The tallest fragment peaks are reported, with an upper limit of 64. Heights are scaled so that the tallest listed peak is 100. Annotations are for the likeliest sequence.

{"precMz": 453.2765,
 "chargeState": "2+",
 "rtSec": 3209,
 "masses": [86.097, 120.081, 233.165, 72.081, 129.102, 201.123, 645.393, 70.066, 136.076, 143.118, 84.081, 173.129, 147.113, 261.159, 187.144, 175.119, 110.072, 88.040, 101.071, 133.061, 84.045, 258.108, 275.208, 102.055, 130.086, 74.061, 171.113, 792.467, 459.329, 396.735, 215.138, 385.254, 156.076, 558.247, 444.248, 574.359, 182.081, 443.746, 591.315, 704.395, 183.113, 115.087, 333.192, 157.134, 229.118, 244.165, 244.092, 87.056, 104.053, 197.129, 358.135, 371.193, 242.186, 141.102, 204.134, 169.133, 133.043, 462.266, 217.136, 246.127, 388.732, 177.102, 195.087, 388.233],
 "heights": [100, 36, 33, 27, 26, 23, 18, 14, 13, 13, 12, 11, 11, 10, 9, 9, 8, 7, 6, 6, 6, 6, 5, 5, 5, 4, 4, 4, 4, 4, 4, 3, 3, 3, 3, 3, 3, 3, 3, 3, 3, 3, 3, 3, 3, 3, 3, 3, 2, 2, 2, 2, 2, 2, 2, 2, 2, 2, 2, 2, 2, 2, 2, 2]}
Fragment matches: 147.113 y1+ +K | 275.208 y2+ +K | 459.329 y4+ +AL | 574.359 y5+ +D | 645.393 y6+ +A | 792.467 y7+ +F | 396.735 y7++ | 261.159 b2+ +LF | 129.102 y1-H2O+ | 130.086 y1-NH3+ | 233.165 a2+ | 242.186 int. LK | 258.108 int. ADA | 371.193 int. ADAL | 84.081 immonium K-NH3 | 86.097 immonium L/I | 88.040 immonium D | 120.081 immonium F
Interpretation: LFADALKK
Posterior probability: 0.99
Alternative assignments: none in contention
Elemental formula: C43H72N10O11
Mass error: +0.3 ppm
Matched intensity: 55%
Backbone bonds with an ion: 6 of 7
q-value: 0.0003
Protein: Tropomodulin (NEMVEDRAFT_v1g102755, A7S397)
Protein's organism: Nematostella vectensis
Precursor neutral mass: 904.538 Da
Order not shown by the fragments: A5-L6

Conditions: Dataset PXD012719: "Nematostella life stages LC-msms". Sample origin: Nematostella vectensis. Protease: trypsin. Data were collected with HCD fragmentation on Q Exactive.